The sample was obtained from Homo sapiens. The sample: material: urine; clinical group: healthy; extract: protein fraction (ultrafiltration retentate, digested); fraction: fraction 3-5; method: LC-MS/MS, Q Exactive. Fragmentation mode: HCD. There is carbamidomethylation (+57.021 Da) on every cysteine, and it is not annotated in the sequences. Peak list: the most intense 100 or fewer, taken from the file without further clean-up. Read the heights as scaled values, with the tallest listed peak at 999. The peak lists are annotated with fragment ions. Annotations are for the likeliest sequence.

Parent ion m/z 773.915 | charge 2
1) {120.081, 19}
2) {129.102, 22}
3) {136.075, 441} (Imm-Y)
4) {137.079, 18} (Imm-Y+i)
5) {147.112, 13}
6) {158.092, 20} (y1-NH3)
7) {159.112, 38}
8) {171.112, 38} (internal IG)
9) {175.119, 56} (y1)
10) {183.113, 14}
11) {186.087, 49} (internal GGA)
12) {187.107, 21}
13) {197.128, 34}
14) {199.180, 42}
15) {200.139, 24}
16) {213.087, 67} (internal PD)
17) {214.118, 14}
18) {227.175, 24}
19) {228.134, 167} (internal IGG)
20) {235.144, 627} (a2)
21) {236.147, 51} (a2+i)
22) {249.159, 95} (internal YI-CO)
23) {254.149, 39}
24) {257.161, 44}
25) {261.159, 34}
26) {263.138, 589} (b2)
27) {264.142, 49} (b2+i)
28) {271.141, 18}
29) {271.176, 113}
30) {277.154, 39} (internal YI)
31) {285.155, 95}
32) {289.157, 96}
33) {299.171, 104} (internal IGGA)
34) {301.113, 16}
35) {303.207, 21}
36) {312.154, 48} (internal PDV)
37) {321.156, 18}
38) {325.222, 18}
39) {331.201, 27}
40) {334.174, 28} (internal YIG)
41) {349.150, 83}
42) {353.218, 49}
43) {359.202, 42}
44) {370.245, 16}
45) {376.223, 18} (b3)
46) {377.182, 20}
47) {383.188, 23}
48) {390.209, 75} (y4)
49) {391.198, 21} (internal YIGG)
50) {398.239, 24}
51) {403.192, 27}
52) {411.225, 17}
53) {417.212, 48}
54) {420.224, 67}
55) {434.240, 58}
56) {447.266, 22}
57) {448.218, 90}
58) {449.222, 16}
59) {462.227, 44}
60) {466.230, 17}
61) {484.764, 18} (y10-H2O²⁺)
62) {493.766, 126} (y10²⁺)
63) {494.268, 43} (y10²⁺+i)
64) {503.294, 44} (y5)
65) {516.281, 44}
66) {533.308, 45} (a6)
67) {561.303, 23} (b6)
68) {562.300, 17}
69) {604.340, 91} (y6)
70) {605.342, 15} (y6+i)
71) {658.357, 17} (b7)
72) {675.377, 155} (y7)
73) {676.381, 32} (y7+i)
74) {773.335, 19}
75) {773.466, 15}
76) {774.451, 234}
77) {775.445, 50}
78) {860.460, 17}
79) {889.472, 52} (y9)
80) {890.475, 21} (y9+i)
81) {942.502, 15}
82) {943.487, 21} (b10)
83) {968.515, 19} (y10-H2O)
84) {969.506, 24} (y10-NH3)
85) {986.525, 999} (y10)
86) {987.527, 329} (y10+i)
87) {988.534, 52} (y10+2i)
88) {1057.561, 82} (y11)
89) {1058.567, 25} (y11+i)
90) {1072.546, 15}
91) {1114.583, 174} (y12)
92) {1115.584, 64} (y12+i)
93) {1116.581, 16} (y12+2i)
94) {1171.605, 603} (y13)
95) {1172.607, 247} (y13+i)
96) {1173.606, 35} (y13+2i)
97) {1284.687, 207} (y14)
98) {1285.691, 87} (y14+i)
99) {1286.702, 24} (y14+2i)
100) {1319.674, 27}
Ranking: {"VYIGGAPDVATLTGGR": "99%"}
Molecular formula: C68H111N19O22
Calculated mass: 1545.8151 Da
Matched intensity: 77%
Bond coverage: 11 of 15
From protein: Basement membrane-specific heparan sulfate proteoglycan core protein (HSPG2, P98160)
Location: 4332-4347
Protein's organism: Homo sapiens
Residues whose order the peaks leave open: V1-Y2, D8-V9, T13-G15